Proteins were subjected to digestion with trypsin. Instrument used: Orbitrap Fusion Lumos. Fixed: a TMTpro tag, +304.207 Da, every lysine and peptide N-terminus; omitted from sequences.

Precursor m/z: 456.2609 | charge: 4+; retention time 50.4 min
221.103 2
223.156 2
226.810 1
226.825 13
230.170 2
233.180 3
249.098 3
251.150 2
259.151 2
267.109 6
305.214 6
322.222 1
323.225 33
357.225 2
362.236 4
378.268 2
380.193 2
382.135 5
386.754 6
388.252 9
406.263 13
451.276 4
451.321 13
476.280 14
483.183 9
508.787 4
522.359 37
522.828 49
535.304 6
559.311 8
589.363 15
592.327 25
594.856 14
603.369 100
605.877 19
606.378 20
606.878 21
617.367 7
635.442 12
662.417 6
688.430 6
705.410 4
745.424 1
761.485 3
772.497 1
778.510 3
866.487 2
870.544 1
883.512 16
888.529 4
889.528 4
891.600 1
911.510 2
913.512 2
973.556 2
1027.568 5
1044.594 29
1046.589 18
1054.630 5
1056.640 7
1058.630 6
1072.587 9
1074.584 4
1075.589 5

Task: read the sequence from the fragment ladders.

Precursor m/z = 456.2609, charge = 4+, neutral mass = 1821.014 Da.

Take water plus a proton (19.018) as the start and read the y series from the C-terminus:
y1 451.321: +432.303 = K(+304.21)
y2 522.359: +71.038 = A
y3 635.442: +113.083 = L/I
y4 772.497: +137.055 = H
MH+ exceeds the last y ion by 1049.52, corresponding to a gap that this step does not resolve

b series, read from the N-terminus, beginning at a proton (1.007):
b1 406.263: +405.256 = T with the terminal +304.21
b2 535.304: +129.041 = E
b3 592.327: +57.023 = G
b4 705.410: +113.083 = L/I

The complement of y 772.497 lies 345.12 from b 705.410: a gap that this step does not resolve

Result: TEGL(345.12 Da)HLAK, incomplete where a mass is shown. Any L could be I.

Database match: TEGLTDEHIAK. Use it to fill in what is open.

TDE accounts for the 345.12 gap (calc. 345.117).
Total: 1821.013 Da calculated, 1821.014 Da from the precursor.

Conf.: secure
Identified fragments: 305.214 = intact tag; 378.268 = a1; 380.193 = int(EHI); 382.135 = int(DEH); 386.754 = y4²⁺; 406.263 = b1; 451.276 = y5²⁺; 451.321 = y1; 483.183 = int(TDEH); 508.787 = y6²⁺; 522.359 = y2; 535.304 = b2; 559.311 = y7²⁺; 592.327 = b3; 635.442 = y3; 705.410 = b4; 772.497 = y4; 911.510 = p²⁺